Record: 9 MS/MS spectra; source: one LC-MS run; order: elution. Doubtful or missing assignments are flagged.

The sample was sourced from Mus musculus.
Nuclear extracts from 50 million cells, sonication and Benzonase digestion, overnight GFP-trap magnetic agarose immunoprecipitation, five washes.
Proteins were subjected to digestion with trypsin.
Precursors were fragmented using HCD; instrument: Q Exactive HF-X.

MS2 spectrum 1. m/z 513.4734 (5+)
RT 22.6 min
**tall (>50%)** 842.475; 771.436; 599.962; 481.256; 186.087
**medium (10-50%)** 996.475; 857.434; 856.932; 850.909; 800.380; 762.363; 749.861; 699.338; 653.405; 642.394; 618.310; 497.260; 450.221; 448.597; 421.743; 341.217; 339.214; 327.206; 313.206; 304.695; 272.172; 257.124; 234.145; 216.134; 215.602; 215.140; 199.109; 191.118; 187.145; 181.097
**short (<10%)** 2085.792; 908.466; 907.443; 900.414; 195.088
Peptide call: KVKEPAPTLTTGESKPHSGPGTESK
Confidence: 90%
Precursor mass error: +0.7 ppm; Backbone bonds with an ion: 11 of 24
Peak assignments:
996.48,y10
699.34,y14(2+)
450.22,y9(2+)
234.15,y2
800.38,y16(2+)
749.86,y15(2+)
653.41,b6
327.21,b6(2+)
618.31,y6
216.13,y2-18
762.36,y8
857.43,y17(2+) isotope
856.93,y17(2+)
907.44,y18(2+)

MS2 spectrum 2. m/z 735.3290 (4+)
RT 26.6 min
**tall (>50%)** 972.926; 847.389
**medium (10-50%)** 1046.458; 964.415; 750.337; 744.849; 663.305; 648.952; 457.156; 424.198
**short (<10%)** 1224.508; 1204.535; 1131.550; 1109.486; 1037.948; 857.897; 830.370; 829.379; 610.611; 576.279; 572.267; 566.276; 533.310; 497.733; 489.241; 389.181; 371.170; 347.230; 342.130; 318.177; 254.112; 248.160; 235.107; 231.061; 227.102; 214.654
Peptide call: QRTSGSGFHREGSTPEDDFPSSSGNGNK
Confidence: 90%
Precursor mass error: -0.2 ppm; Backbone bonds with an ion: 10 of 27
Peak assignments:
972.93,b18(2+)
847.39,y9
424.20,y9(2+)
648.95,b18(3+)
750.34,y8
1046.46,b19(2+)
964.42,b18-17(2+)
744.85,b14(2+)
663.31,y7
457.16,int(PEDD)
830.37,y9-17
857.90,b16(2+)
1037.95,b19-17(2+)
829.38,y9-18
576.28,y6
610.61,b17(3+)
489.24,y5
572.27,b16(3+)
342.13,int(PED)
497.73,y10(2+)
227.10,int(PE)
1224.51,y12
318.18,y3
1109.49,y11
231.06,int(DD)

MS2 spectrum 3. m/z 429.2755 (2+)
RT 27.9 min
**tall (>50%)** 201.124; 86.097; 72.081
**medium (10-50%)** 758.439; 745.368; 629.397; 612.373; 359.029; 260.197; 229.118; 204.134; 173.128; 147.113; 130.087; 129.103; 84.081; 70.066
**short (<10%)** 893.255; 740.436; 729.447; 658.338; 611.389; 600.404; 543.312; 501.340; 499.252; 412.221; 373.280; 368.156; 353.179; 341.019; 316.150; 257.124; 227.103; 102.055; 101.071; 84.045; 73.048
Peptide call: KEVQILK
Confidence: 85%
Alternatives: KELINIK, probability 10%
More than one peptide fits the precursor and some of the fragments.
Precursor mass error: -2.0 ppm; Backbone bonds with an ion: 6 of 6
Peak assignments, assuming the first:
72.08,V immonium
86.10,L/I immonium
201.12,int(EV-28)
147.11,y1
84.08,K-17 immonium
129.10,y1-18
229.12,int(EV)
260.20,y2
130.09,y1-17
101.07,Q immonium
102.06,E immonium
373.28,y3
501.34,y4
84.05,E-18 immonium
600.40,y5
729.45,y6

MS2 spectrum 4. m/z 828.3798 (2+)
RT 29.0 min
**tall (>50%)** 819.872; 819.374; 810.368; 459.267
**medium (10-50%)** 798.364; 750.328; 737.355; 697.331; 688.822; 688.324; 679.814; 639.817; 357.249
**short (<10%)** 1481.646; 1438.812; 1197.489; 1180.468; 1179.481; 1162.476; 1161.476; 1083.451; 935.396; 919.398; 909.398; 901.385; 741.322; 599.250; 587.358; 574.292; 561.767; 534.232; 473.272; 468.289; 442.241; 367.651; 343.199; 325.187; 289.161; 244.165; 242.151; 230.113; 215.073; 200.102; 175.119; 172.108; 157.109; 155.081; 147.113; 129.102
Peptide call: FDDRGRGDYDGIGGR
Confidence: 99%
Precursor mass error: +0.2 ppm; Backbone bonds with an ion: 9 of 14
Peak assignments:
819.87,precursor-17(2+)
819.37,precursor-18(2+)
459.27,y5
639.82,y12(2+)
697.33,y13(2+)
688.82,y13-17(2+)
737.36,y7
688.32,y13-18(2+)
175.12,y1
741.32,b14(2+)
1179.48,b10-18
1197.49,b10
1180.47,b10-17
157.11,y1-18
919.40,b8
909.40,y9
901.39,b8-18
599.25,b10(2+)
534.23,b4
574.29,y6
561.77,y11(2+)
1481.65,b14
442.24,y5-17
289.16,y3

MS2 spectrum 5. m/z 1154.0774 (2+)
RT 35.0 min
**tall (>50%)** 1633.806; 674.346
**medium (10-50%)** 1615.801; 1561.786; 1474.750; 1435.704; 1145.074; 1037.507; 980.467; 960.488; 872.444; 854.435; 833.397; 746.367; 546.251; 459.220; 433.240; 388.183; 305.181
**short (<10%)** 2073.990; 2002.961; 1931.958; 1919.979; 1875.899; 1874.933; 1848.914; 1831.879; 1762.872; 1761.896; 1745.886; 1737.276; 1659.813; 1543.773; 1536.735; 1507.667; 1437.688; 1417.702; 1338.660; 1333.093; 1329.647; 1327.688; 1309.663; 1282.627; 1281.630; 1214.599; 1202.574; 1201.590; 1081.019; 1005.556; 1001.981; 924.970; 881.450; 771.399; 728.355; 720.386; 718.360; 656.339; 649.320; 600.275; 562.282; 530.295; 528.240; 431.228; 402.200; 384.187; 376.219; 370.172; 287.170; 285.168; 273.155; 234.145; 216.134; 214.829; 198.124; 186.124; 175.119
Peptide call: SGKDASKPTPGTSLFSPSEGAASK
Confidence: 99%
Precursor mass error: +0.5 ppm; Backbone bonds with an ion: 20 of 23
Peak assignments:
1633.81,y17
674.35,b7
1435.70,y15
746.37,y8
1145.07,precursor-18(2+)
546.25,b6
459.22,b5
872.44,b9
833.40,y9
433.24,y5
1561.79,b16
388.18,b4
960.49,y20(2+)
1474.75,b15
1037.51,b22(2+)
980.47,y10
305.18,y3
854.44,b9-18
1615.80,y17-18
528.24,b6-18
1081.02,b23(2+)
656.34,b7-18
1761.90,y18
370.17,b4-18
562.28,y6
881.45,y18(2+)
1001.98,b21(2+)
1543.77,b16-18
1327.69,b14
376.22,y4
234.15,y2
1848.91,y19
924.97,y19(2+)
273.16,b3
771.40,b8
2002.96,b21
216.13,y2-18
728.36,y8-18
1338.66,y14
649.32,y7
402.20,int(KDAS)
1417.70,y15-18
1282.63,y13 isotope
1214.60,b13
186.12,int(GK)
1309.66,b14-18
1919.98,y20
1281.63,y13
1745.89,b18
287.17,y3-18
718.36,y15(2+)
2073.99,b22

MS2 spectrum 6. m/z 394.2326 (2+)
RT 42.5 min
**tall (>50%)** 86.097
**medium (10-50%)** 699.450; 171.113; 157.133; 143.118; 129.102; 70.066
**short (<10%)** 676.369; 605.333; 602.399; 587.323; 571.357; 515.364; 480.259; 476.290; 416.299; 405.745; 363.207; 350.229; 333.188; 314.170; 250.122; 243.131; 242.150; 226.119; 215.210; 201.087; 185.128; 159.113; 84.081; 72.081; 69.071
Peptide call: unknown

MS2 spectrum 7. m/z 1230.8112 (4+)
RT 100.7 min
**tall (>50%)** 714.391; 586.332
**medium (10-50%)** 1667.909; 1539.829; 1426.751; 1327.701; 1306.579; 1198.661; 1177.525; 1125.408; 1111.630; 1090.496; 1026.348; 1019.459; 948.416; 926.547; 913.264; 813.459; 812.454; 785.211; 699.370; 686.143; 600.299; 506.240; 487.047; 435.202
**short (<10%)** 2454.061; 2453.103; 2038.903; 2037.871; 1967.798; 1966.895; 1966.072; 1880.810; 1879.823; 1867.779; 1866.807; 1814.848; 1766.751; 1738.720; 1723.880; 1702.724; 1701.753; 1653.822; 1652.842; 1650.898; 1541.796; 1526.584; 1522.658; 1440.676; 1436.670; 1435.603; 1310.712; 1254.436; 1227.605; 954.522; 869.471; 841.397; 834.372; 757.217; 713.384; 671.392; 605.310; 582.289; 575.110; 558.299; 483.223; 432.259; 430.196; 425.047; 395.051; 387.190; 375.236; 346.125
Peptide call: (ac)-MASNWRASASWYSHPVYARYWQHYHHAMLWMQGHQNAYR
Confidence: 45%
Peak assignments:
506.24,y4-17
1090.50,y17(2+)
1522.66,b13-18
1435.60,b12-18
430.20,b7(2+)
1879.82,y15

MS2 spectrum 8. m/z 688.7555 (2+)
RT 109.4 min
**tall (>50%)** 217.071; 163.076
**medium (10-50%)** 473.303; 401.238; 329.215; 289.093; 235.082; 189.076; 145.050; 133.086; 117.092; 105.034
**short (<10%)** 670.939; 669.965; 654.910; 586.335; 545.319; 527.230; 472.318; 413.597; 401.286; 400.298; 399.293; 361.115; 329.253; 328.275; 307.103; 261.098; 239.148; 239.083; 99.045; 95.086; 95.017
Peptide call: no reliable match

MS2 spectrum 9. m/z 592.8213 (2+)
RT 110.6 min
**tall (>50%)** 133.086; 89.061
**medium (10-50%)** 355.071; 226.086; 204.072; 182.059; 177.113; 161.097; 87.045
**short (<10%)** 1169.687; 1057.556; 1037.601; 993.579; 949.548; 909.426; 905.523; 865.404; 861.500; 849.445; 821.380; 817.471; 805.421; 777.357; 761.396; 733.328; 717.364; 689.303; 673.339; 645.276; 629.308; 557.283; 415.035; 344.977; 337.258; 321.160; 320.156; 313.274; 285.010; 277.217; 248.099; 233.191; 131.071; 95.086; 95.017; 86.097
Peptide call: unknown